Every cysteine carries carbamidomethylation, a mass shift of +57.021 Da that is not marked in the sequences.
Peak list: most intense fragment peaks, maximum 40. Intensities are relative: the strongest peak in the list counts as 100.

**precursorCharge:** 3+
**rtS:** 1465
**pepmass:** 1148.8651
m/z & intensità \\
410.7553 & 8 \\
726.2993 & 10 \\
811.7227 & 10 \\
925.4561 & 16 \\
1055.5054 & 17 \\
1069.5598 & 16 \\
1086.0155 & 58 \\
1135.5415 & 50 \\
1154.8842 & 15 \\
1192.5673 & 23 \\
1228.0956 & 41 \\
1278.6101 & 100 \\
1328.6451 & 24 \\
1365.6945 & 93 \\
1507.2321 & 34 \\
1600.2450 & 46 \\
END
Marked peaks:
925.4561: y8
1365.6945: y12
1086.0155: y21++
1135.5415: y22++ +V
1192.5673: y23++ +N
1228.0956: y24++ +A
1278.6101: y25++ +T
726.2993: b7-CH4SO
Matches:
1. M[Oxidation]VGENNEVTANVGGGSSSNKMPTLEEYGTNLTK (0.60)
Neutral mass: 3443.573 Da

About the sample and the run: Species sampled: Arabidopsis thaliana. The sample: material: rosette leaf, StrepTactin affinity eluate. Peptides were produced with trypsin as the protease. MS instrument: Q Exactive.